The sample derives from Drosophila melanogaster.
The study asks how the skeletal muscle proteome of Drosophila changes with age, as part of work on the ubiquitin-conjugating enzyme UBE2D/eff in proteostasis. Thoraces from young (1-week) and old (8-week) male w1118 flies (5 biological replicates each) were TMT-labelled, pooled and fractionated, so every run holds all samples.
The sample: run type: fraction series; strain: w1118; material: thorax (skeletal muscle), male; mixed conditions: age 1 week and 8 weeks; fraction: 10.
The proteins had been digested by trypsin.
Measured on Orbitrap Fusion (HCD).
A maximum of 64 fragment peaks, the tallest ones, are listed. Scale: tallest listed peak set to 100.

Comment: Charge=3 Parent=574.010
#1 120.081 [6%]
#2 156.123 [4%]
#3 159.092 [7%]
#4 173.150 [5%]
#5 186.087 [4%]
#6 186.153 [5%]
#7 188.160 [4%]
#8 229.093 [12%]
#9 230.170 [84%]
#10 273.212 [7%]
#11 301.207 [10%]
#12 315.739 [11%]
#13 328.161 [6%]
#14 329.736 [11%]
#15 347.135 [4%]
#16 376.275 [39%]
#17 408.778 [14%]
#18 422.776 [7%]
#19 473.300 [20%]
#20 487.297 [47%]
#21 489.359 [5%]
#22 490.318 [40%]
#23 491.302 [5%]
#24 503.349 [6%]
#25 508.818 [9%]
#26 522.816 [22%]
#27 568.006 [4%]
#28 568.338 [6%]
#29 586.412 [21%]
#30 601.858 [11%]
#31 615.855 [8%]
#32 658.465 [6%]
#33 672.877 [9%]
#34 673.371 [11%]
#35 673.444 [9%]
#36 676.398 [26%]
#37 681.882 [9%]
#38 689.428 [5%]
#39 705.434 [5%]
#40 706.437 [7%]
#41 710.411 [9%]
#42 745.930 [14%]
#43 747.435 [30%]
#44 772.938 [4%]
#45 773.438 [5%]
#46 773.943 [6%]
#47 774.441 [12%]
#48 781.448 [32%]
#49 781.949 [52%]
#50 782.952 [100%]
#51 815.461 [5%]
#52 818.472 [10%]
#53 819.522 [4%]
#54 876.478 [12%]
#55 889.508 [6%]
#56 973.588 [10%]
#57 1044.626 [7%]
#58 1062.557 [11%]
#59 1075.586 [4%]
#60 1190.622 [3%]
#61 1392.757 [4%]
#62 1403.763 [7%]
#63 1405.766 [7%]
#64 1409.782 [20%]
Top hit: (+229.16)-AK(+229.16)WEAWNK(+229.16) [99%]
Mods: a TMT 6/10/11-plex tag on the N-terminus, a TMT 6/10/11-plex tag on K2 and a TMT 6/10/11-plex tag on K8
Elemental formula: C73[13C]12H129N16[15N]3O18
Calculated monoisotopic mass: 1719.0077 Da
Cleavages seen: 7 of 7
Protein: Acyl-CoA-binding protein homolog (Acbp2, P42281)
Taxon: Drosophila melanogaster
Observed mass: 1719.008 Da
What each peak is:
159.092	W immonium
230.170	tag ion
273.212	a1
301.207	b1
329.736	b2++
376.275	y1
422.776	b3++
487.297	b4++
490.318	y2
522.816	b5++
568.006	prec-H2O+++
568.338	prec-NH3+++
615.855	b6++
658.465	b2
672.877	b7++
676.398	y3
710.411	y7++
747.435	y4
876.478	y5
973.588	b4
1044.626	b5
1062.557	y6